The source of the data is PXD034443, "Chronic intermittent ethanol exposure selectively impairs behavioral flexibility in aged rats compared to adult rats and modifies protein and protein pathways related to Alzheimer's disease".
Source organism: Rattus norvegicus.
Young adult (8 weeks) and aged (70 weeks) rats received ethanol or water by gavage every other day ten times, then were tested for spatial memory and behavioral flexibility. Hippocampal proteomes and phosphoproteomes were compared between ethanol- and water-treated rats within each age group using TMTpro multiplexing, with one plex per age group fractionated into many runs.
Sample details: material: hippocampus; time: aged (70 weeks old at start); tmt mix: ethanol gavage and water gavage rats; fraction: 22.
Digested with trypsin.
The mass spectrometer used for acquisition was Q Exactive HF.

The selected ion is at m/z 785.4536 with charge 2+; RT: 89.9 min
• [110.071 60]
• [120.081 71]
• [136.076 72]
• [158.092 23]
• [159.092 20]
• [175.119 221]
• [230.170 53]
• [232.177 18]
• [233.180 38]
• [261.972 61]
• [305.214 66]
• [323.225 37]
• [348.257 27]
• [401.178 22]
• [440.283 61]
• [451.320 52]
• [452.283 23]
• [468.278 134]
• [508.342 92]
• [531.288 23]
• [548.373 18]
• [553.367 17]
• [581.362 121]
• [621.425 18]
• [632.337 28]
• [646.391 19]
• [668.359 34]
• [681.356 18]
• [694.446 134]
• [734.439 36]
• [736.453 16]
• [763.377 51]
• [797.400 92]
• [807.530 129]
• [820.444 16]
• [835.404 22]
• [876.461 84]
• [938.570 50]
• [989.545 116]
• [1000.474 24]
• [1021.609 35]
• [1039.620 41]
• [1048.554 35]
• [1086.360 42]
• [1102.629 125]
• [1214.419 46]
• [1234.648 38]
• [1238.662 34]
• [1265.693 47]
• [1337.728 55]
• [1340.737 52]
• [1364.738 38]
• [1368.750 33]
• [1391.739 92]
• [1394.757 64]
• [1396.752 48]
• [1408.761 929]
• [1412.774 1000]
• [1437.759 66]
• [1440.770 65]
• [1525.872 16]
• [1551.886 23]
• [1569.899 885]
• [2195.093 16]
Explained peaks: prec = 1569.899 | y1 = 175.119 | b1 = 468.278 | b3 = 694.446 | b4 = 807.530 | y9 = 1102.629 | b2 = 581.362 | y8 = 989.545 | y7 = 876.461 | immonium Y = 136.076 | tag ion = 305.214 | a1 = 440.283 | y6 = 763.377 | b5 = 938.570 | b6 = 1039.620 | b6-H2O = 1021.609 | y5 = 632.337 | y1-NH3 = 158.092 | y4 = 531.288 | y3-NH3 = 401.178 | a2 = 553.367
Proposed sequence: (+304.21)-YIILMTLQDR
ID confidence: 99%
Modified residues: a TMTpro tag on the N-terminus
Chemical formula: C65[13C]7H121N15[15N]2O19S
Calculated monoisotopic mass: 1568.8921 Da
Error: +0.4 ppm
Intensity explained: 40%
Cleavages seen: 7 of 9